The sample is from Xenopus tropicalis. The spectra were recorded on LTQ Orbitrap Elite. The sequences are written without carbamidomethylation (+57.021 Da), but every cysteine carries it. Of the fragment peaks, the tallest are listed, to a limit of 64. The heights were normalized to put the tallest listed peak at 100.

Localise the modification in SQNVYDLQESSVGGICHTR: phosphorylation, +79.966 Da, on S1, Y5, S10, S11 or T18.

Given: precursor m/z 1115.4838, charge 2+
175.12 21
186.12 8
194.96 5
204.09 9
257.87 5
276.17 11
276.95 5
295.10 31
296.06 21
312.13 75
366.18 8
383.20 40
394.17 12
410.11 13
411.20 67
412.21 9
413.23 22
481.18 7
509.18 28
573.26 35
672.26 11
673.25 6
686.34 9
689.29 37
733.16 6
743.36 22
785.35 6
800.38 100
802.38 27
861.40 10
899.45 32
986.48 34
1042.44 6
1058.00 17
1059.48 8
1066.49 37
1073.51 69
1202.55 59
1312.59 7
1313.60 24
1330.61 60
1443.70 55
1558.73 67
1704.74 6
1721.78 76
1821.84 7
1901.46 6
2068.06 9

b(2) at 296.06, b(4) at 509.18 and y(15) at 1721.78 can be matched with the modification on S1, but not with it on Y5. The site that agrees with y(10) at 1073.51, y(14) at 1558.73 and y(15) at 1721.78 is S1 and not S10. A modification at S1 accounts for y(10) at 1073.51, y(14) at 1558.73 and y(15) at 1721.78, whereas one at S11 does not. The modified site is S1, giving S[Phospho]QNVYDLQESSVGGICHTR.

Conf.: high
Fragment ions:
y(7) 800.38
y(15) 1721.78
b(3)-H3PO4 312.13
y(10) 1073.51
b(4)-H3PO4 411.20
y(14) 1558.73
y(12) 1330.61
y(11) 1202.55
y(13) 1443.70
b(6)-H3PO4 689.29
p-H3PO4++ 1066.49
y(4) 573.26
y(9) 986.48
y(8) 899.45
b(4) 509.18
b(7)-H3PO4 802.38
y(12)-NH3 1313.60
y(6) 743.36
y(3) 413.23
b(2) 296.06
y(1) 175.12
b(3) 410.11
y(2) 276.17
y(15)++ 861.40
b(4)-H3PO4 13C 412.21
y(5) 686.34
b(9)-H3PO4 1059.48
a(4) 481.18
y(12)-H2O 1312.59
y(15)-NH3 1704.74